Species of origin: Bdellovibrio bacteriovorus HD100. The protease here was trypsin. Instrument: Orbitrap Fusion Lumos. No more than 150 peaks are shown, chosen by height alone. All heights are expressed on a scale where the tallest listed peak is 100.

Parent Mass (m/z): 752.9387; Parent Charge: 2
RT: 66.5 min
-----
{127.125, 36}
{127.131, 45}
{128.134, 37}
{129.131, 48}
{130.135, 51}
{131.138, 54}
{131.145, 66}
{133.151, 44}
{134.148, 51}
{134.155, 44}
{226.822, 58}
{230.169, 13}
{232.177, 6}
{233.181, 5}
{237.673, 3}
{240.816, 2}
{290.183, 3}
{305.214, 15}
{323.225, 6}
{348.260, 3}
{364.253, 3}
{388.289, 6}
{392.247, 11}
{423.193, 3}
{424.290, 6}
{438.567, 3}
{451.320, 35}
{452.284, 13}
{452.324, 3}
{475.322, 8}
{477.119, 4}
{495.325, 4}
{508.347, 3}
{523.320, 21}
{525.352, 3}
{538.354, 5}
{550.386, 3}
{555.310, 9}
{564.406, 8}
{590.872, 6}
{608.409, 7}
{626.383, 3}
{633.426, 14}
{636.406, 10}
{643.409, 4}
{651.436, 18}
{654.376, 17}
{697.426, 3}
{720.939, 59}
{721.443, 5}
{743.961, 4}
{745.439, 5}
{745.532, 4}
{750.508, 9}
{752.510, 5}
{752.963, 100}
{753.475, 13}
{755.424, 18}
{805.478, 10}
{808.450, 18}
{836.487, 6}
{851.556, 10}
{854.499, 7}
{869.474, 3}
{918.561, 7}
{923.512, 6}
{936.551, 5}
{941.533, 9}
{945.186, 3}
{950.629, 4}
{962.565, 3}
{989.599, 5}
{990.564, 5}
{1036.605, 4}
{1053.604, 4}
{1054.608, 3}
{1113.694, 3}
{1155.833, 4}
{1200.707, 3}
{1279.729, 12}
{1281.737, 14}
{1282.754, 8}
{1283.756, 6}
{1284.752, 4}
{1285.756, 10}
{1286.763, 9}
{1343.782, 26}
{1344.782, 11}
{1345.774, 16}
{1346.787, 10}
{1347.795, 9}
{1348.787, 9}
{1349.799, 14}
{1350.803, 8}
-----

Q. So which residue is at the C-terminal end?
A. Lysine (K).

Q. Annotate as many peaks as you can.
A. y1 451.320, y2 550.386, y3 697.426, y5 869.474, y7 1053.604, b1 452.284, b2 523.320, b3 636.406, b5 808.450, y3-CH4SO 633.426, y5-CH4SO 805.478, y6-CH4SO 918.561, y7-CH4SO 989.599, b7-CH4SO 990.564, a1 424.290, a2 495.325, a3 608.409, precursor-CH4SO++ 720.939, cleaved tag 305.214, tag reporter 127.125, tag reporter 127.131, tag reporter 128.134, tag reporter 129.131, tag reporter 130.135, tag reporter 131.138, tag reporter 131.145, tag reporter 133.151, tag reporter 134.148, tag reporter 134.155, y1 iso1 452.324, precursor-CH4SO++ iso1 721.443

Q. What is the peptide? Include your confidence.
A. (+304.21)-FAIGDM(+15.99)VK(+304.21)
Estimated confidence: 0.99
Other possibilities: none found
Likely also present: (+304.21)-SYVTVSLK(+304.21) (2+, m/z 752.96): b2 555.310, y2 564.406, y3 651.436, b3 654.376, y4 750.508, b4 755.424, y5 851.556, b5 854.499, b6 941.533, y6 950.629, b7 1054.608